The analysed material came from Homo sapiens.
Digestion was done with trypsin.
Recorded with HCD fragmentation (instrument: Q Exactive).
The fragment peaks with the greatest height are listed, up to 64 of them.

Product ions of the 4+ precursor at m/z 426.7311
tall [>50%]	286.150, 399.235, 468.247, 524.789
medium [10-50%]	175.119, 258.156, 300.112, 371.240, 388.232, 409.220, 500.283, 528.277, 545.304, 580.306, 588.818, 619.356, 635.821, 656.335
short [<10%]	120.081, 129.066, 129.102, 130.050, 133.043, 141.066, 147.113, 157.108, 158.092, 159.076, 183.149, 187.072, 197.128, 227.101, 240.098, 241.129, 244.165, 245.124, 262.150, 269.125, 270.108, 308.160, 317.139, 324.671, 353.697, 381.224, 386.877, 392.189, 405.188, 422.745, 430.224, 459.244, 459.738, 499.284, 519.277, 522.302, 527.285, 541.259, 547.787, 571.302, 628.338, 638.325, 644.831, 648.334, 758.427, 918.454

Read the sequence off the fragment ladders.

Precursor m/z = 426.7311, charge = 4+, neutral mass = 1702.895 Da.

y series from the C-terminal end, starting value H2O + H+ (19.018):
y1 175.119: +156.101 = R
y2 262.150: +87.031 = S
y3 409.220: +147.070 = F
y4 522.302: +113.082 = L/I
y5 619.356: +97.054 = P
Subtracting the last y ion from MH+: 1084.55 = unidentified residues

The b series is read from the N-terminus and starts from a proton (1.007):
b2 286.150: +285.143 = a mass that would fit E + R, or V + W
b3 399.235: +113.085 = L/I
b4 528.277: +129.042 = E
b5 656.335: +128.058 = Q

From b 656.335, y 619.356 and the neutral mass: 429.22 = unidentified residues

Reading, N- to C-terminus: [gap 285.143]LEQ[gap 429.22]PLFSR (unresolved stretches are given as masses). I and L are not distinguished.

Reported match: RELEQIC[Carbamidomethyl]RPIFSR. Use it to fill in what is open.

The gap of 285.143 is RE, calculated 285.144.
The gap of 429.22 is IC[Carbamidomethyl]R, calculated 429.216.
Whole peptide: calculated 1702.894 Da, measured 1702.895.

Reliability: very high, 99%
Annotated peaks: immonium F 120.081 | immonium C(cam) 133.043 | y1-H2O 157.108 | y1-NH3 158.092 | y1 175.119 | y2-NH3 245.124 | a2 258.156 | y2 262.150 | b2-NH3 269.125 | b2 286.150 | internal-C[Carbamidomethyl]R 317.139 | a3 371.240 | b3-H2O 381.224 | y6(2+) 388.232 | y3-NH3 392.189 | b3 399.235 | y3 409.220 | internal-IC[Carbamidomethyl]R 430.224 | y7-H2O(2+) 459.244 | y7-NH3(2+) 459.738 | y7(2+) 468.247 | a4 500.283 | y4 522.302 | y8(2+) 524.789 | b4 528.277 | y9-NH3(2+) 580.306 | y9(2+) 588.818 | y5 619.356 | a5 628.338 | b5-H2O 638.325 | y10-NH3(2+) 644.831 | b5 656.335 | y6-NH3 758.427 | y7-NH3 918.454